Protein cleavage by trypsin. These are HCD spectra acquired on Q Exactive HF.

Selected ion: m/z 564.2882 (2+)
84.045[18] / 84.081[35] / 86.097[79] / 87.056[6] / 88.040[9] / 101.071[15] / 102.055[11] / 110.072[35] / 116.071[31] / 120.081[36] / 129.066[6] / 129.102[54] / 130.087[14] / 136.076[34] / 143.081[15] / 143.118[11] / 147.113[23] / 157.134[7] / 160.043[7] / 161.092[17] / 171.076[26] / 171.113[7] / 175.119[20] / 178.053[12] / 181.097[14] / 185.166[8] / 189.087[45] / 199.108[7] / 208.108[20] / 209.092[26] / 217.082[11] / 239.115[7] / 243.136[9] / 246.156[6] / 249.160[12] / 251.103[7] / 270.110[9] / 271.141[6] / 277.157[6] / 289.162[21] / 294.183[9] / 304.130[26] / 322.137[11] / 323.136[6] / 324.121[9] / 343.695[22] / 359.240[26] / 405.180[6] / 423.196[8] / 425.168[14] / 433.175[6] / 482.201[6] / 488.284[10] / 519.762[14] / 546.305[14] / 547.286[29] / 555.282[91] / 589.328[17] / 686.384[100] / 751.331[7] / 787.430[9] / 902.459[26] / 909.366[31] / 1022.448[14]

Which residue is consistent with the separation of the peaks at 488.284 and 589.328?
The spacing of 101.044 matches threonine (T), whose residue mass is 101.048.

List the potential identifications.
QPDTPTELRA
Posterior probability: 99%

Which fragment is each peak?
mz,ion
84.05,Imm-E-H2O
86.10,Imm-L/I
88.04,Imm-D
101.07,a1
102.06,Imm-E
208.11,b2-H2O
209.09,b2-NH3
246.16,y2
323.14,b3-H2O
324.12,b3-NH3
343.70,y6^2+
359.24,y3
425.17,b4-NH3
488.28,y4
519.76,b9^2+
555.28,p-H2O^2+
589.33,y5
686.38,y6
751.33,b7-H2O
787.43,y7
902.46,y8

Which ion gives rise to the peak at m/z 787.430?
The annotation at m/z 787.430 is y7, which stands for the last 7 residues (TPTELRA), charge 1+.

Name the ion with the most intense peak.
The peak at m/z 686.384 is the ion y6, which here means the last 6 residues (PTELRA), charge 1+.